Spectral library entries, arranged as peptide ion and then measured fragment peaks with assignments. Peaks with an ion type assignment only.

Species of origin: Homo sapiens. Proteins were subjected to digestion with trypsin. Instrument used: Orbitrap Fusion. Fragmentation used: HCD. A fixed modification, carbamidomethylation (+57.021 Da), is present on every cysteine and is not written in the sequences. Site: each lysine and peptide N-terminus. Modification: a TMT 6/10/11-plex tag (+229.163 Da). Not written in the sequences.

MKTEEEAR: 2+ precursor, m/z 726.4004
mz[175.119] = 32.8 y1, mz[230.170] = 42.8 whole tag, mz[246.156] = 76.0 y2, mz[375.198] = 11.8 y3, mz[504.244] = 18.3 y4,
mz[546.296] = 5.6 y7++, mz[603.827] = 11.8 b6++, mz[639.341] = 6.9 b7++, mz[717.388] = 21.7 p-H2O++, mz[717.889] = 100.0 p-NH3++,
mz[718.468] = 6.4 b2, mz[734.329] = 7.3 y6, mz[948.558] = 16.9 b4, mz[1049.613] = 5.8 a5, mz[1077.607] = 14.7 b5,
mz[1091.589] = 7.7 y7, mz[1178.649] = 12.3 a6, mz[1206.644] = 76.0 b6, mz[1249.687] = 6.4 a7, mz[1277.671] = 27.0 b7
How sure: confident

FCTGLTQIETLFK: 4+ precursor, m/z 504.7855
mz[101.071] = 3.1 imm. Q, mz[102.055] = 3.1 imm. E, mz[120.081] = 28.3 imm. F, mz[187.144] = 4.7 int. LT-CO, mz[197.128] = 3.5 int. LT-H2O,
mz[212.103] = 2.8 int. TQ-H2O, mz[213.087] = 4.2 int. ET-H2O, mz[214.155] = 2.7 int. QI-CO, mz[215.139] = 3.2 int. LT, mz[225.123] = 1.2 int. IE-H2O,
mz[230.113] = 17.7 int. TQ, mz[230.170] = 7.3 whole tag, mz[231.098] = 1.5 int. ET, mz[242.150] = 1.8 int. QI, mz[243.134] = 4.0 int. IE,
mz[262.176] = 8.9 y2++, mz[325.187] = 2.5 int. LTQ-H2O, mz[326.171] = 5.5 int. IET-H2O, mz[343.197] = 4.5 int. LTQ, mz[344.181] = 2.8 int. IET,
mz[349.243] = 1.6 a1, mz[353.182] = 1.3 int. QIE-H2O, mz[371.192] = 1.3 int. QIE, mz[376.275] = 58.9 y1, mz[377.238] = 7.4 b1,
mz[472.240] = 1.8 int. TQIE, mz[509.275] = 2.0 a2, mz[523.344] = 100.0 y2, mz[537.269] = 10.4 b2, mz[610.323] = 1.8 a3,
mz[620.308] = 1.3 b3-H2O, mz[636.429] = 13.0 y3, mz[638.317] = 8.3 b3, mz[667.345] = 1.8 a4, mz[677.328] = 2.3 b4-H2O,
mz[695.339] = 47.7 b4, mz[737.477] = 14.8 y4, mz[780.429] = 4.9 a5, mz[790.413] = 1.3 b5-H2O, mz[808.423] = 23.4 b5,
mz[848.509] = 4.4 y5-H2O, mz[866.521] = 8.4 y5, mz[891.461] = 4.5 b6-H2O, mz[909.471] = 8.3 b6, mz[961.596] = 1.8 y6-H2O,
mz[979.604] = 4.6 y6, mz[1009.536] = 1.4 a7, mz[1019.519] = 4.6 b7-H2O, mz[1037.530] = 17.3 b7, mz[1150.614] = 1.8 b8
How sure: confident